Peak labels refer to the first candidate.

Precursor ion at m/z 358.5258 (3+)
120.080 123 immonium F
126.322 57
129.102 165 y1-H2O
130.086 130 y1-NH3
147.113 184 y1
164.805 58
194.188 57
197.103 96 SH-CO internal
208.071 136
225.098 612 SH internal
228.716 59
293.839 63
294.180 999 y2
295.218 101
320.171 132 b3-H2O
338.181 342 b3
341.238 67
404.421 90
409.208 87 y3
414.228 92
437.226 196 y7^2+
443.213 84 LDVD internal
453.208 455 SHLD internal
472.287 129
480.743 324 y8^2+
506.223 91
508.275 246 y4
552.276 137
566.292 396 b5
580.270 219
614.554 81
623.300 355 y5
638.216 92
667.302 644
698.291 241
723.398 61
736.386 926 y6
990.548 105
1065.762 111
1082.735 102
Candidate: LSHLDVDFK - 99%
Share of listed intensity explained: 68% | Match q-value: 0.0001 | From protein: UPF0354 protein SAV1743 (SAV1743, Q99TC1) | Species: Staphylococcus aureus | Precursor neutral mass: 1072.556 Da | Residues the ladder does not order: none

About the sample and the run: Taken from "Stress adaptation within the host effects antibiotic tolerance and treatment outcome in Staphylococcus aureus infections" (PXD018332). The sample comes from Staphylococcus aureus. Conditions of this sample: extract: insoluble protein fraction, trypsin digest. Digestion: trypsin. The instrument was Q Exactive.